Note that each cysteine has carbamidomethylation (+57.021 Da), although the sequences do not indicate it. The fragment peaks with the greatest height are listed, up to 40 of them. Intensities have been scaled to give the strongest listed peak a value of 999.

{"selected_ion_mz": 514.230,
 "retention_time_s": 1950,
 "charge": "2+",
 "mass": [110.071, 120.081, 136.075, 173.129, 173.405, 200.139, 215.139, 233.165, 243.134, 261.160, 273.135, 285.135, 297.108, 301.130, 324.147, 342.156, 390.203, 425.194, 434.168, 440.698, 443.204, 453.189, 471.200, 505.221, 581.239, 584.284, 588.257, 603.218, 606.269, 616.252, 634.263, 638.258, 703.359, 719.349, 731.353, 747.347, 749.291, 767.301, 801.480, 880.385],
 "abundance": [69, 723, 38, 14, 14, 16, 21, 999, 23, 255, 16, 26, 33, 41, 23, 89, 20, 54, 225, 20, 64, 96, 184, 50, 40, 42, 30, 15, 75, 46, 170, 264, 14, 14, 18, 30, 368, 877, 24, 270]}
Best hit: FLEGFHYD
Assignment confidence: 99%
Modifications: none
Elemental formula: C50H62N10O14
Calculated monoisotopic mass: 1026.4447 Da
From protein: Citrate synthase (aarA, A0A0D8FWD8)
Location: 119-126
Protein's organism: Ferrimicrobium acidiphilum
Observed mass: 1026.445 Da
Stretches of unproven order: Y7-D8
Assignments:
233.165 → a(2)
767.301 → y(6)
120.081 → immonium F
749.291 → y(6)-H2O
880.385 → y(7)
638.258 → y(5)
261.160 → b(2)
434.168 → y(3)
471.200 → int. EGFH
342.156 → int. GFH
110.071 → immonium H
505.221 → parent-H2O^2+
301.130 → int. HY
581.239 → y(4)
136.075 → immonium Y
297.108 → y(2)
285.135 → int. FH
243.134 → int. LE
215.139 → int. LE-CO
390.203 → b(3)
440.698 → y(7)^2+
731.353 → b(6)
273.135 → int. HY-CO
703.359 → a(6)

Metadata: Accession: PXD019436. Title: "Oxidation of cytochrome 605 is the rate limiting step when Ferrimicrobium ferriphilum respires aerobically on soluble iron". Sample source (organism): Ferrimicrobium acidiphilum DSM 19497. Conditions of this sample: strain: DSM 19497; material: cells. The digest was prepared with trypsin. Acquired on Orbitrap Fusion with HCD.